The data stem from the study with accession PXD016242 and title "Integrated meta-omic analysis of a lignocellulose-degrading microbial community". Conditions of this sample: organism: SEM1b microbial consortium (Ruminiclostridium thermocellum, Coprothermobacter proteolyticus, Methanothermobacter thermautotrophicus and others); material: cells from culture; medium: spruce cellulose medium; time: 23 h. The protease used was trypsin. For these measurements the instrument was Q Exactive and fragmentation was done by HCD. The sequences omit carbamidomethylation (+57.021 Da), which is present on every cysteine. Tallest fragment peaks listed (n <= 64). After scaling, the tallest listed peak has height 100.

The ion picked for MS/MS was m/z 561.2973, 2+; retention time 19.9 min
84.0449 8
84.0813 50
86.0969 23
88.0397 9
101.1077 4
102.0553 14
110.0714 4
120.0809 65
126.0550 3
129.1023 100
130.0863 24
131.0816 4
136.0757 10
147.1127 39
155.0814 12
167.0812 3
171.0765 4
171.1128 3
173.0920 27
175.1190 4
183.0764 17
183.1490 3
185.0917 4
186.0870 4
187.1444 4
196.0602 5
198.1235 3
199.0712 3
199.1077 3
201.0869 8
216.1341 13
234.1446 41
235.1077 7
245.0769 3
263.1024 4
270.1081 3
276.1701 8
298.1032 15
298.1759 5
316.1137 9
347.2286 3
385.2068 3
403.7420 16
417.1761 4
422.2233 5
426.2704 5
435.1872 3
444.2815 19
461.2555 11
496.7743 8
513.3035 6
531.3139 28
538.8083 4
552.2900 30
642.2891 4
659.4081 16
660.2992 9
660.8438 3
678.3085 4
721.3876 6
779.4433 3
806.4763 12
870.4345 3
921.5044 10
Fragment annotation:
- y1 +K, 147.11
- y2 +S, 234.14
- y3 +L, 347.23
- y4 +P, 444.28
- y5 +S, 531.31
- y6 +K, 659.41
- y7 +F, 806.48
- y7(2+), 403.74
- y8 +D, 921.50
- y8(2+), 461.26
- y9(2+) +A, 496.77
- b2 +EA, 201.09
- b3 +D, 316.11
- b6 +FKS, 678.31
- y1-18, 129.10
- y1-17, 130.09
- y2-18, 216.13
- y4-18, 426.27
- y5-18, 513.30
- b2-18, 183.08
- b3-18, 298.10
- b6-18, 660.30
- b8-18, 870.43
- a1, 102.06
- a2, 173.09
- p-18(2+), 552.29
- internal SP-18, 167.08
- internal SP, 185.09
- internal DF-28, 235.11
- internal DF, 263.10
- internal FK, 276.17
- internal SPL, 298.18
- internal SPLS, 385.21
- E-18 immonium, 84.04
- K-17 immonium, 84.08
- L/I immonium, 86.10
- D immonium, 88.04
- K immonium, 101.11
- F immonium, 120.08
Sequences that fit:
#1 EADFKSPLSK: 0.99
Modified residues: none | Monoisotopic mass: 1120.5764 Da | Share of listed intensity explained: 86% | Backbone bonds with an ion: 9 of 9 | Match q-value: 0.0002 | Species: Acetivibrio thermocellus | Order not fixed by the main ion series: none